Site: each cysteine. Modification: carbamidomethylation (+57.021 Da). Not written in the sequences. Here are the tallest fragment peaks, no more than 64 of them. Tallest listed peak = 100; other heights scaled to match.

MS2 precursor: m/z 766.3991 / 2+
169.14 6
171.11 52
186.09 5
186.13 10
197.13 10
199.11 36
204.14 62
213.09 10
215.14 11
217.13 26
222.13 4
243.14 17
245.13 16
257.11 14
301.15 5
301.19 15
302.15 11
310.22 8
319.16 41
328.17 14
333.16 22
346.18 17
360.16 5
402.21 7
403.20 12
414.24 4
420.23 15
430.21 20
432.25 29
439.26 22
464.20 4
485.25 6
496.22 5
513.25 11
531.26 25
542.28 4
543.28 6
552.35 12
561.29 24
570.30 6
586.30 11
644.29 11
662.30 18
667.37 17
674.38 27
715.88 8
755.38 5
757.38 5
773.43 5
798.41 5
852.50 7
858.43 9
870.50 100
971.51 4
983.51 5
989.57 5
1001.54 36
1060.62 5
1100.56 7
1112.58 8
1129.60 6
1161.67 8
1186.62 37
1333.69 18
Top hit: TPFGQMPVLEIDGK - 99%
Matched intensity: 84%
Cleavages seen: 11 of 13
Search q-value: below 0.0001
Precursor neutral mass: 1530.784 Da
Fragment matches: [(870.50, "y8"), (204.14, "y2"), (171.11, "a2"), (319.16, "y3"), (1186.62, "y11"), (199.11, "b2"), (1001.54, "y9"), (432.25, "y4"), (674.38, "y6"), (217.13, "PF-28 internal"), (531.26, "b5"), (561.29, "y5"), (333.16, "FGQ internal"), (439.26, "PVLE internal"), (430.21, "PFGQ internal"), (662.30, "b6"), (1333.69, "y12"), (667.37, "PVLEID internal"), (243.14, "LE internal"), (346.18, "b3"), (245.13, "PF internal"), (328.17, "b3-18"), (403.20, "b4"), (215.14, "LE-28 internal"), (513.25, "b5-18"), (644.29, "b6-18"), (302.15, "PFG internal"), (197.13, "PV internal"), (186.13, "y2-18"), (858.43, "b8"), (1112.58, "y10-17"), (715.88, "y13(2+)"), (310.22, "PVL internal"), (852.50, "y8-18"), (169.14, "PV-28 internal"), (1129.60, "y10"), (543.28, "y5-18"), (186.09, "GQ internal"), (301.15, "y3-18"), (971.51, "b9"), (414.24, "y4-18"), (464.20, "FGQM internal")]

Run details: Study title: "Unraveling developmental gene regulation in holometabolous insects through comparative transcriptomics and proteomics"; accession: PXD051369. Taxonomy: Bombyx mori. The sample: material: whole animal; time: egg, freshly laid (white); stage: egg. Proteolysis: trypsin. Measured on Orbitrap Exploris 480 (HCD).